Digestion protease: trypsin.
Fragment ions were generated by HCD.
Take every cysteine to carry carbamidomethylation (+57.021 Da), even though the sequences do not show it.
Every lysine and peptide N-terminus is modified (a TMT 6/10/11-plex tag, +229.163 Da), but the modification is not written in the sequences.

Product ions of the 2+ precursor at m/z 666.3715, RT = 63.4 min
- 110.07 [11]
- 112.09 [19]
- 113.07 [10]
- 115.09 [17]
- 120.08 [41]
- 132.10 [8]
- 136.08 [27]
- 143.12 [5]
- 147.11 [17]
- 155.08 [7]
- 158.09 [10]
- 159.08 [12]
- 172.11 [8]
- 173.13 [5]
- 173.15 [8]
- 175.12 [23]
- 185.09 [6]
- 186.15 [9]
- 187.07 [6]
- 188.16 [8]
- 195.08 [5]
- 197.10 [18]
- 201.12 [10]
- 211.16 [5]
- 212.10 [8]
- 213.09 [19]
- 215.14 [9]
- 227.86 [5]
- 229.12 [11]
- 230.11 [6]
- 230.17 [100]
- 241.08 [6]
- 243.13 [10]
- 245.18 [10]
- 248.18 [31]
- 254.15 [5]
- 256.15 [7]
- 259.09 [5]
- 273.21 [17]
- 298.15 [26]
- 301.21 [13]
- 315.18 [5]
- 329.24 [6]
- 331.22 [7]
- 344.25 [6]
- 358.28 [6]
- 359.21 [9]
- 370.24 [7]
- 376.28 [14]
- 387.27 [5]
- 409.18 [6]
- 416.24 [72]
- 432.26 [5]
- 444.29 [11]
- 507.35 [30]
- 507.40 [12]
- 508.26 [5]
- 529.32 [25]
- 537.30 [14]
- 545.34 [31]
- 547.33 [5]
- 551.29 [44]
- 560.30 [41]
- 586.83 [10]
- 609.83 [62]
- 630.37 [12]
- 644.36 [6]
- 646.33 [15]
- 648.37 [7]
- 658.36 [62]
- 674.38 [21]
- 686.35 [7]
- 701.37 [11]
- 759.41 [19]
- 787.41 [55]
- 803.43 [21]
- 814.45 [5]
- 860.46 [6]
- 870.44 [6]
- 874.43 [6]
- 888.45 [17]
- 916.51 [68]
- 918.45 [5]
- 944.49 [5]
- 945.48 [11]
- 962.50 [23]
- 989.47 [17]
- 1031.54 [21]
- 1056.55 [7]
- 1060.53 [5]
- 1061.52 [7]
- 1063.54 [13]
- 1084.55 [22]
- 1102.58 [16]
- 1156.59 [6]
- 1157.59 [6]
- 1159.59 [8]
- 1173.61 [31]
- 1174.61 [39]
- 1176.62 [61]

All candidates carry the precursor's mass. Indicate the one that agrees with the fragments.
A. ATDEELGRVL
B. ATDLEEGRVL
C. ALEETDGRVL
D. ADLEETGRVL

D, sequence ADLEETGRVL. Matches among the b and y ions: 9 for A, 10 for B, 9 for C and 16 for D.

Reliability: 99%
Peak annotations: 112.09 is Imm-R-NH3; 132.10 is y1; 230.17 is whole tag; 273.21 is a1; 301.21 is b1; 315.18 is internal TGR; 370.24 is y3-NH3; 387.27 is y3; 416.24 is b2; 444.29 is y4; 529.32 is b3; 545.34 is y5; 551.29 is b8++; 630.37 is a4; 658.36 is b4; 674.38 is y6; 759.41 is a5; 787.41 is b5; 803.43 is y7; 860.46 is a6; 870.44 is b6-H2O; 888.45 is b6; 916.51 is y8; 945.48 is b7; 1031.54 is y9; 1084.55 is b8-NH3